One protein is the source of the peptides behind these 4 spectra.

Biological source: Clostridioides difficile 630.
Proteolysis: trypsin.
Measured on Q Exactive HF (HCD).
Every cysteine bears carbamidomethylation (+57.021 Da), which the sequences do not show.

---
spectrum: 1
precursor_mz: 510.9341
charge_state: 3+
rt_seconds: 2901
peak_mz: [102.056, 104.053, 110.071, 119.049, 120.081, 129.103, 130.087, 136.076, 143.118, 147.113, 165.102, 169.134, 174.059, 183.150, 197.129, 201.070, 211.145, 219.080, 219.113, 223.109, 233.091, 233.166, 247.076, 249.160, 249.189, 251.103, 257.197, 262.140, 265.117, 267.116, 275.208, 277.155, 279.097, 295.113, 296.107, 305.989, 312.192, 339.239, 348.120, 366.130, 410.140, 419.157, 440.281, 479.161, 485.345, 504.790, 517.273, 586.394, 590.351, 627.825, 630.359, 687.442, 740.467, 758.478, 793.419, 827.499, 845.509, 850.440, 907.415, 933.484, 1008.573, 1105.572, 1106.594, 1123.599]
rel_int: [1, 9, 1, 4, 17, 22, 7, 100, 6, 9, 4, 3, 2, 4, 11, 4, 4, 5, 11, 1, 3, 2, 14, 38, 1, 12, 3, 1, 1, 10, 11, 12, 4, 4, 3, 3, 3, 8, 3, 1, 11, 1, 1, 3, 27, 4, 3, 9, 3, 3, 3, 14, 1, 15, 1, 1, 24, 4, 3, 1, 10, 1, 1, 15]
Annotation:
y1	147.113
y2	275.208
y4	485.345
y5	586.394
y6	687.442
y7	758.478
y8	845.509
y9	1008.573
y9²⁺	504.790
y10	1123.599
y11²⁺	627.825
b2	277.155
y1-H2O	129.103
y1-NH3	130.087
y2-H2O	257.197
y7-H2O	740.467
y8-H2O	827.499
a2	249.160
internal-PI-CO	183.150
internal-PI	211.145
internal-MD-CO	219.080
internal-YS-CO	223.109
internal-YS-H2O	233.091
internal-MD	247.076
internal-YS	251.103
internal-YM-CO	267.116
internal-DY	279.097
internal-YM	295.113
internal-TPI	312.192
internal-PIK	339.239
internal-DYS-H2O	348.120
internal-DYS	366.130
internal-YMD	410.140
imm(M)	104.053
imm(Y)	136.076
Sequence: LYMDYSATTPIKK, almost certain

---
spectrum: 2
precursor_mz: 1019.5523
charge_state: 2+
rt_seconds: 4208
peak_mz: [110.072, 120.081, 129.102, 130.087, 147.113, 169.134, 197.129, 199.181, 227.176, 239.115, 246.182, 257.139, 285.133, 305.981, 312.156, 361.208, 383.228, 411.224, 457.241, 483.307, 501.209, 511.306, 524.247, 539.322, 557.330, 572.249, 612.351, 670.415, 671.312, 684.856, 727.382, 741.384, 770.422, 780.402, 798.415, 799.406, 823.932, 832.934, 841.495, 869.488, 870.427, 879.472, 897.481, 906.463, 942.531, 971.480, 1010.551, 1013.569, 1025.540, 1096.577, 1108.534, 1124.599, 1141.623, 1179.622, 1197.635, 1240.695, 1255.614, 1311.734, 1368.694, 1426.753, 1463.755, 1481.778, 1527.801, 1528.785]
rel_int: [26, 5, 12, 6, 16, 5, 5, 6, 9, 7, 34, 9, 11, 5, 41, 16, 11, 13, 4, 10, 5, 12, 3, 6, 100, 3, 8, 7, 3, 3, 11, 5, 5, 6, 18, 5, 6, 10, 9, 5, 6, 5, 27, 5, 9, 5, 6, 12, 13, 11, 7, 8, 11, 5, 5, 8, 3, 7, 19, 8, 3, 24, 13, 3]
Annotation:
y1	147.113
y2	246.182
y3	361.208
y5	557.330
y6	670.415
y9	942.531
y10	1013.569
y11	1141.623
y12	1240.695
y13	1311.734
y14	1426.753
y15	1527.801
y16²⁺	832.934
y17²⁺	906.463
b2	227.176
b4	511.306
b5	612.351
b6	727.382
b7	798.415
b8	897.481
b9	1025.540
b10	1096.577
b11	1197.635
b13	1368.694
b13²⁺	684.856
b14	1481.778
b14²⁺	741.384
y1-H2O	129.102
y1-NH3	130.087
y5-H2O	539.322
y11-NH3	1124.599
y16-H2O²⁺	823.932
b7-H2O	780.402
b8-H2O	879.472
b11-H2O	1179.622
b14-H2O	1463.755
a2	199.181
a4	483.307
a7	770.422
a8	869.488
precursor-H2O²⁺	1010.551
internal-PV-CO	169.134
internal-PV	197.129
internal-HT	239.115
internal-FH-CO	257.139
internal-FH	285.133
internal-PVD	312.156
internal-PVDV	411.224
internal-FHTD	501.209
imm(H)	110.072
imm(F)	120.081
Sequence: ILFHTDAVQATGNIPVDVK, almost certain

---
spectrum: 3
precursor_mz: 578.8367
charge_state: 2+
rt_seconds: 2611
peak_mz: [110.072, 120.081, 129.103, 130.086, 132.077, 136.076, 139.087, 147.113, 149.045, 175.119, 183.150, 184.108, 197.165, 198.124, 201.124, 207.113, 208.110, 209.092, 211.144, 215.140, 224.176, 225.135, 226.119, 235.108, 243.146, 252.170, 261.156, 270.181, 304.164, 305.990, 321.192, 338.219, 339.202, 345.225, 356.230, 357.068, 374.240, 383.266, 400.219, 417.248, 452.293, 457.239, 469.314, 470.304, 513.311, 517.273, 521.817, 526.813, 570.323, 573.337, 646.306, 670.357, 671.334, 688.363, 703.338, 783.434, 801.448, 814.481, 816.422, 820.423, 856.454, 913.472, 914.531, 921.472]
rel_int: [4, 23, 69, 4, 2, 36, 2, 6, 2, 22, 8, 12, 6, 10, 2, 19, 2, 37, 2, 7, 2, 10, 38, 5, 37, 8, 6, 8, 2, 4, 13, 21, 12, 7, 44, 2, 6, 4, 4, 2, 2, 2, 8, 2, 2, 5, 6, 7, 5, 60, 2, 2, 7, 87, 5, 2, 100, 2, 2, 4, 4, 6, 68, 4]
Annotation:
y1	175.119
y2	304.164
y3	417.248
y5	573.337
y6	688.363
y7	801.448
y8	914.531
y9²⁺	521.817
b2	243.146
b3	356.230
b4	469.314
y3-NH3	400.219
y6-H2O	670.357
y6-NH3	671.334
y7-H2O	783.434
b2-H2O	225.135
b2-NH3	226.119
b3-H2O	338.219
b3-NH3	339.202
precursor-NH3²⁺	570.323
internal-GVL	270.181
Sequence: NKLIDGVLER, almost certain

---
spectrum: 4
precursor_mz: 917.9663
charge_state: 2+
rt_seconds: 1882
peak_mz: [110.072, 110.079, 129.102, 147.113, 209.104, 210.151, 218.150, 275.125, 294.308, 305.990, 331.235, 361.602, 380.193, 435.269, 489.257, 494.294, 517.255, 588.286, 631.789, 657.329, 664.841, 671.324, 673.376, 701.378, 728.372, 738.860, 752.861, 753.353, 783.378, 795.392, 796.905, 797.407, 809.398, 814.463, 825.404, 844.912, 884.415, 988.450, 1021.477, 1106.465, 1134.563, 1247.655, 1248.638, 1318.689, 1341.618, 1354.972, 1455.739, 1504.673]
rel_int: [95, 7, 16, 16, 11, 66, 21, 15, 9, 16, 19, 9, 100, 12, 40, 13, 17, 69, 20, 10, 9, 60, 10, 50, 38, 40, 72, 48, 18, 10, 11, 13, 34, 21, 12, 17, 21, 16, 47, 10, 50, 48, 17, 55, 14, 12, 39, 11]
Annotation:
y1	147.113
y2	218.150
y3	331.235
y4	494.294
y6	783.378
y7	884.415
y8	1021.477
y9	1134.563
y10	1247.655
y11	1318.689
y12	1455.739
y12²⁺	728.372
y13²⁺	796.905
b3	380.193
b4	517.255
b5	588.286
b6	701.378
b7	814.463
b11	1341.618
b11²⁺	671.324
b12	1504.673
b12²⁺	752.861
b13²⁺	809.398
b14²⁺	844.912
y1-H2O	129.102
a4	489.257
a6	673.376
internal-HA	209.104
internal-HH	275.125
internal-HAIL	435.269
imm(H)	110.072
y13²⁺ isotope	797.407
Sequence: IEHHAILHTCEYLAK, almost certain

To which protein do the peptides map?
Cysteine desulfurase IscS (iscS2, Q18BE4).

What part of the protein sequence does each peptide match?
LYMDYSATTPIKK (6-18), IEHHAILHTCEYLAK (100-114), ILFHTDAVQATGNIPVDVK (174-192), NKLIDGVLER (272-281).

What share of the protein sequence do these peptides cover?
14% coverage, from 57 of 397 residues.